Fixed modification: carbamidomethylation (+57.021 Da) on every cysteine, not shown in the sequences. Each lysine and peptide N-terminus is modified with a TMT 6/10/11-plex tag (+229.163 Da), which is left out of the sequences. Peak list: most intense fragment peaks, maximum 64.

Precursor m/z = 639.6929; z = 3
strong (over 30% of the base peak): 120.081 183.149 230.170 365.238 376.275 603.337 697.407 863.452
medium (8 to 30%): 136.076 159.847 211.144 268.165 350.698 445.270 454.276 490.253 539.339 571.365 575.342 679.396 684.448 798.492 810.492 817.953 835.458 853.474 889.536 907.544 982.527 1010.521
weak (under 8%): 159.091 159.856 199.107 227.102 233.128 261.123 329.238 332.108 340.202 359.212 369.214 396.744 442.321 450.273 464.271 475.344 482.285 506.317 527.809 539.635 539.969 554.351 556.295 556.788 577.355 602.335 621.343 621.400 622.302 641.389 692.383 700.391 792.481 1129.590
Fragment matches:
m/z 376.275: y1
m/z 539.339: y2
m/z 697.407: y4
m/z 810.492: y5
m/z 907.544: y6
m/z 454.276: y6(2+)
m/z 527.809: y7(2+)
m/z 359.212: b1
m/z 490.253: b2
m/z 603.337: b3
m/z 700.391: b4
m/z 863.452: b5
m/z 1010.521: b6
m/z 679.396: y4-18
m/z 340.202: y4-18(2+)
m/z 792.481: y5-18
m/z 396.744: y5-18(2+)
m/z 889.536: y6-18
m/z 445.270: y6-18(2+)
m/z 575.342: a3
m/z 835.458: a5
m/z 982.527: a6
m/z 183.149: internal-IP-28
m/z 211.144: internal-IP
m/z 233.128: internal-PY-28
m/z 261.123: internal-PY
m/z 268.165: internal-PLG
m/z 369.214: internal-PLGT
m/z 120.081: F immonium
m/z 136.076: Y immonium
m/z 230.170: cleaved tag
Candidate: EMIPYFPLGTYK (prob. 99%)
Modified residues: only the fixed ones | Monoisotopic mass: 1916.0523 Da | Intensity explained: 75% | Cleavages seen: 10 of 11 | From protein: 2-oxoglutarate oxidoreductase (DQK91_04190, A0A6P1ZN89) | Species: Oceanidesulfovibrio marinus | Order not shown by the fragments: G9-T10

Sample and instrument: Biological source: Oceanidesulfovibrio marinus. Experimental condition: run type: fraction series; strain: CS1; material: cells. Protease used: trypsin. Instrument used: Q Exactive Plus. Fragmentation used: HCD.